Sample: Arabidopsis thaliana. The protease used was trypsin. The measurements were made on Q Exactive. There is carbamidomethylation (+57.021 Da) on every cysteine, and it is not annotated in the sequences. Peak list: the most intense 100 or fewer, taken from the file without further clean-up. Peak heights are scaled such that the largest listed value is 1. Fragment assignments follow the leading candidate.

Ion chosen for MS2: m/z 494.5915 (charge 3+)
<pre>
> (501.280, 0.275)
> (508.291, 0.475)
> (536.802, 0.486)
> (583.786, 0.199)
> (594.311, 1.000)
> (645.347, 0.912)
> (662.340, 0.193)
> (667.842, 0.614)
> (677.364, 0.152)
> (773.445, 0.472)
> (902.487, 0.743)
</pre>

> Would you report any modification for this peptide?
None to report.

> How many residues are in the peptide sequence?
The peptide has 12 residues.

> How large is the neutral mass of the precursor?
The expression (m/z − 1.00728) × 3 evaluates to 1480.753 Da.

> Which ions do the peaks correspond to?
y8^2+ at 501.280, y4 at 508.291, y9^2+ at 536.802, y10^2+ at 594.311, y5 at 645.347, y11^2+ at 667.842, y6 at 773.445, y7 at 902.487

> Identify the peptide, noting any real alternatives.
FFDAVEKHYGIR
P(correct): 0.99

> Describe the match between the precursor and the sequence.
Theoretical m/z = 494.5894, thus error = +4.3 ppm.

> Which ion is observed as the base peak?
At m/z 594.311: y10^2+, corresponding to the last 10 residues (DAVEKHYGIR), charge 2+.

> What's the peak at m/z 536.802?
m/z 536.802 represents y9^2+, namely the last 9 residues (AVEKHYGIR), charge 2+.